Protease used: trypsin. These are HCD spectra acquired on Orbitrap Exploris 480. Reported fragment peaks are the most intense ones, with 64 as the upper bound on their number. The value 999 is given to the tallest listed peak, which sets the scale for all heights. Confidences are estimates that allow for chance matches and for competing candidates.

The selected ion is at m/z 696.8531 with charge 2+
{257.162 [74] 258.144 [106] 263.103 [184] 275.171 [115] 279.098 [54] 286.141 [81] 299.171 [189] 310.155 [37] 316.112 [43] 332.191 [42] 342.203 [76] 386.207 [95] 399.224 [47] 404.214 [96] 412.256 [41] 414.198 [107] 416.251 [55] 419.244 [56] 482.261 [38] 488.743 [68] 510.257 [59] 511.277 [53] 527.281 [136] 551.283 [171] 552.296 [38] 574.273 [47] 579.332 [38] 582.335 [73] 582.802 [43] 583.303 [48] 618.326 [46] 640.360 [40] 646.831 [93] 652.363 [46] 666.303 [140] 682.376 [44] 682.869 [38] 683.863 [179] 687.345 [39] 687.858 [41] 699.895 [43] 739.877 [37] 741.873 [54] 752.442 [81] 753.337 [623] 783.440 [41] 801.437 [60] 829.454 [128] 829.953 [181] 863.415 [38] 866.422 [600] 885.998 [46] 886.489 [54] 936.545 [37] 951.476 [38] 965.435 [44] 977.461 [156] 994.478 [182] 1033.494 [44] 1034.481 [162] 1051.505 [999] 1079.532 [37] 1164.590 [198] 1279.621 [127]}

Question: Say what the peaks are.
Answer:
  257.162 y2-H2O
  258.144 y2-NH3
  275.171 y2
  386.207 y3-H2O
  404.214 y3
  414.198 internal NIGE
  510.257 b5-NH3
  527.281 b5
  551.283 y4
  640.360 b6
  666.303 y5
  687.858 p-H2O^2+
  753.337 y6
  866.422 y7
  977.461 y8-H2O
  1034.481 y9-H2O
  1279.621 y11

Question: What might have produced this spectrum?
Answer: LNIGELSDFEQK
ID confidence: 0.99